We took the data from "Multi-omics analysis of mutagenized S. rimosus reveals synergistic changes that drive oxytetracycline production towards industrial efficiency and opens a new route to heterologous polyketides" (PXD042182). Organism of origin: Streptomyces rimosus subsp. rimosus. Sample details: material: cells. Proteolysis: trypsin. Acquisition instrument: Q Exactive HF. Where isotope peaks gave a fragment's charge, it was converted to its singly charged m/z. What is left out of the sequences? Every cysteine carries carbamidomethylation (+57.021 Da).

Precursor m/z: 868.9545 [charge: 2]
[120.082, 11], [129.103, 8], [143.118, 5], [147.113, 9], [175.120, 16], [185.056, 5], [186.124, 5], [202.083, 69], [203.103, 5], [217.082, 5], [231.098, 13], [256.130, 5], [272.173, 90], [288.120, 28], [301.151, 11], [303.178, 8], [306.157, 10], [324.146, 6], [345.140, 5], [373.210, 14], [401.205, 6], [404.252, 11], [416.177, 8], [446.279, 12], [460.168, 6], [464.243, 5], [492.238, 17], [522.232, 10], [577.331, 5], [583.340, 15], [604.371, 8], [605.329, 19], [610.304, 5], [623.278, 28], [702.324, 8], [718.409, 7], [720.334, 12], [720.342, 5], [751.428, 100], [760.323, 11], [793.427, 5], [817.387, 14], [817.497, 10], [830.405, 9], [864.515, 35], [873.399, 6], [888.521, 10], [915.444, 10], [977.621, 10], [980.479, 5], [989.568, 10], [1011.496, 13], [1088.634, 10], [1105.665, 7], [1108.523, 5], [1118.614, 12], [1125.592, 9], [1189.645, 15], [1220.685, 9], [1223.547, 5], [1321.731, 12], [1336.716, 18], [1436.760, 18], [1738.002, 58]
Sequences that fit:
  SNVDTDQIIPAHWLK (high, 99%)
Modifications: none | Monoisotopic mass: 1735.8893 Da | Protein: 3-isopropylmalate dehydratase small subunit (leuD2, A0ABY3YZF8) | Stretches of unproven order: S1-N2, Q7-I8, P10-A11, W13-L14
Labelled peaks: 147.113 [y1]; 446.279 [y3]; 583.340 [y4]; 751.428 [y6]; 864.515 [y7]; 1105.665 [y9]; 1220.685 [y10]; 1321.731 [y11]; 1436.760 [y12]; 202.083 [b2]; 301.151 [b3]; 416.177 [b4]; 873.399 [b8]; 129.103 [y1-18]; 1088.634 [y9-17]; 185.056 [b2-17]; 306.157 [PAH internal]; 345.140 [TDQ internal]; 460.168 [DTDQ internal]; 492.238 [PAHW internal]